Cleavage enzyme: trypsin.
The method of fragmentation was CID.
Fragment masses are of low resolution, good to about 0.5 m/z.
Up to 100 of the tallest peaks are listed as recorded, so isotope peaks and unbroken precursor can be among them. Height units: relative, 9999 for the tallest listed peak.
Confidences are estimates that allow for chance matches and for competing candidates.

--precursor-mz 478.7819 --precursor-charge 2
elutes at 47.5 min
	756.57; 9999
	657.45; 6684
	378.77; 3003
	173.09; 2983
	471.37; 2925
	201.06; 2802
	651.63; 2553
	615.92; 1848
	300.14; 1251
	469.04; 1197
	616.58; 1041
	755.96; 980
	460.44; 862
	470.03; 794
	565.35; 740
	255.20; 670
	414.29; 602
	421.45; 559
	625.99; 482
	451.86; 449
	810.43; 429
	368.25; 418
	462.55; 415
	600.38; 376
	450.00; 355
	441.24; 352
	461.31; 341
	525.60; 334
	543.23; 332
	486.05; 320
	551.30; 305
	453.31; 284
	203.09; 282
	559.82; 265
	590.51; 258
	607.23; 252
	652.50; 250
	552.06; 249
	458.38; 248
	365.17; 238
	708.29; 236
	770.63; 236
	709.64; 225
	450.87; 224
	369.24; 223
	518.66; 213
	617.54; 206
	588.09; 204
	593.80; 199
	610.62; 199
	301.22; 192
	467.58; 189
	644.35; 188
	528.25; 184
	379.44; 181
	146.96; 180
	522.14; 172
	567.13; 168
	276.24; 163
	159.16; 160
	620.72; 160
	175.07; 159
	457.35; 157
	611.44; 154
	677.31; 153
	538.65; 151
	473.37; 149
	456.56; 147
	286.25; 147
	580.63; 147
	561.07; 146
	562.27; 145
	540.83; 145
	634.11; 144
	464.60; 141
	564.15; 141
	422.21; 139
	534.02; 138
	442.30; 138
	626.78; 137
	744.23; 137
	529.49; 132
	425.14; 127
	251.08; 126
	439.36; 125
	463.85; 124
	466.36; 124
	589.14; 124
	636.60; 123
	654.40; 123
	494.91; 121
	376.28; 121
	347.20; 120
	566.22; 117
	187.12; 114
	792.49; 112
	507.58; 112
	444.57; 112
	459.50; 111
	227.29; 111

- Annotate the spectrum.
  y4+ 414.29, y5+ 471.37, y6+ 657.45, y7+ 756.57, y7++ 378.77, b2+ 201.06, b3+ 300.14, b5+ 543.23, b8+ 810.43, a2+ 173.09

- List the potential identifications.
  SIVWGPGLK (prob. 95%)

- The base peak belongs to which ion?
  m/z 756.57 is identified as y7+, representing the last 7 residues (VWGPGLK), charge 1+.

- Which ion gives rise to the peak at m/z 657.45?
  The peak at m/z 657.45 comes from y6+, that is, the last 6 residues (WGPGLK), charge 1+.

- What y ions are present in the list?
  y4, y5, y6 and y7.